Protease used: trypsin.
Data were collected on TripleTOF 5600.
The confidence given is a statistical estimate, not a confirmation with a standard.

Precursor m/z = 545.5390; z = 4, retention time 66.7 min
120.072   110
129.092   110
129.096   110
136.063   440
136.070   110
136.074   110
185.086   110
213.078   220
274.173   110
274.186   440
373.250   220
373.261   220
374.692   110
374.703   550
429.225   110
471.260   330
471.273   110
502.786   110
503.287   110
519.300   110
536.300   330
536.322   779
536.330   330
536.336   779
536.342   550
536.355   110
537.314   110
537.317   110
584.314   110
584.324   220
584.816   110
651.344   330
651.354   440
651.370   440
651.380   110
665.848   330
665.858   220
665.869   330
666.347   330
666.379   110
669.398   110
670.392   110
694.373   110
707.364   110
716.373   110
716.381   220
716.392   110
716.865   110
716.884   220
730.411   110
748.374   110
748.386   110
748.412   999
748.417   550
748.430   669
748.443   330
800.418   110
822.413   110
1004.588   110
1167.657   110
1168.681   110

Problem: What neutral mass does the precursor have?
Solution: The m/z less the proton mass (1.00728), all multiplied by 4, is 2178.127 Da.

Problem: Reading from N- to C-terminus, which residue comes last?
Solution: Arginine, written R.

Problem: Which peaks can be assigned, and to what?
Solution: y2 +VR (274.186), y3 +V (373.261), y4 +Y (536.322), y5 +D (651.344), y6 +P (748.386), y6(2+) (374.703), b5 (471.260), b9(2+) (502.786), b10(2+) +Y (584.314), b11(2+) +Y (665.848), b12(2+) +T (716.373), b14(2+) +PD (822.413), y4-17 (519.300), b12-18(2+) (707.364), Y immonium (136.074), b9(2+) 13C (503.287), b10(2+) 13C (584.816), b11(2+) 13C (666.347)

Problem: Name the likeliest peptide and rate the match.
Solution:
- AGVKDYRLTYYTPDYVVR	99%